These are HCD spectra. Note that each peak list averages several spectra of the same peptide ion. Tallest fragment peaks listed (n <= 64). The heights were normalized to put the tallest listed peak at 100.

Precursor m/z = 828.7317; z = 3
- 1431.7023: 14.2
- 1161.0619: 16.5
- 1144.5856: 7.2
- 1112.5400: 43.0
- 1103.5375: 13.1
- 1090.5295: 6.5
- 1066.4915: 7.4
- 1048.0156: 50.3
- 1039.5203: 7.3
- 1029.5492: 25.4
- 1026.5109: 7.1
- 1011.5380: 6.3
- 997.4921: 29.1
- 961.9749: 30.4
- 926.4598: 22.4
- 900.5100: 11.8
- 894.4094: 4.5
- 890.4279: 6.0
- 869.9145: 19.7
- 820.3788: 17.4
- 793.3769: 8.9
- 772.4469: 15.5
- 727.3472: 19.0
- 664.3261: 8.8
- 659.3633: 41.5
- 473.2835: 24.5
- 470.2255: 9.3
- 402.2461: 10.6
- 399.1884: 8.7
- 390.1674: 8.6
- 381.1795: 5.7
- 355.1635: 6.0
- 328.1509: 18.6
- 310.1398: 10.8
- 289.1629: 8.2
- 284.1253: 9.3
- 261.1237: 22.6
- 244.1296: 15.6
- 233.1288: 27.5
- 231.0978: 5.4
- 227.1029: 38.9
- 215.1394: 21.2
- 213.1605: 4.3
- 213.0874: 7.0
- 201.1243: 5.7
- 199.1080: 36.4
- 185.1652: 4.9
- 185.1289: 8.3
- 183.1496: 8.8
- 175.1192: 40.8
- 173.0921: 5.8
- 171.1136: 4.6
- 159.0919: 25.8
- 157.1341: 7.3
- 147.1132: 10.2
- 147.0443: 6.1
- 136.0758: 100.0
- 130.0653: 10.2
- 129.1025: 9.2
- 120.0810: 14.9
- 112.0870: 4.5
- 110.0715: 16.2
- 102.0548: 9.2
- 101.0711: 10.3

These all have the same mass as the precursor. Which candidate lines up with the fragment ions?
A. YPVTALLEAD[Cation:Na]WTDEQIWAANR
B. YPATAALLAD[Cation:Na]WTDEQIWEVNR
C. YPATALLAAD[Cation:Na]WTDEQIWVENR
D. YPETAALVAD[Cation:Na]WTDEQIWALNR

The answer is D, YPETAALVAD[Cation:Na]WTDEQIWALNR. b and y ions with a match: 5 for A, 6 for B, 6 for C and 20 for D.

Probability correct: 99%
Fragment assignments: 175.12 [y1], 289.16 [y2], 402.25 [y3], 473.28 [y4], 659.36 [y5], 772.45 [y6], 900.51 [y7], 1029.55 [y8], 1144.59 [y9], 1431.70 [y11], 820.38 [y13++], 869.91 [y14++], 926.46 [y15++], 961.97 [y16++], 997.49 [y17++], 1048.02 [y18++], 1112.54 [y19++], 1161.06 [y20++], 261.12 [b2], 390.17 [b3], 1011.54 [y8-H2O], 1103.54 [y19-H2O++], 233.13 [a2], 157.13 [internal AL-CO], 171.11 [internal VA], 173.09 [internal TA], 185.13 [internal AL], 185.17 [internal LV-CO], 199.11 [internal PE-CO], 213.09 [internal ET-H2O], 213.16 [internal LV], 227.10 [internal PE], 231.10 [internal ET], 244.13 [internal TAA], 310.14 [internal PET-H2O], 328.15 [internal PET], 399.19 [internal PETA], 470.23 [internal PETAA], 101.07 [Imm-Q], 102.05 [Imm-E], 112.09 [Imm-R-NH3], 136.08 [Imm-Y], 159.09 [Imm-W]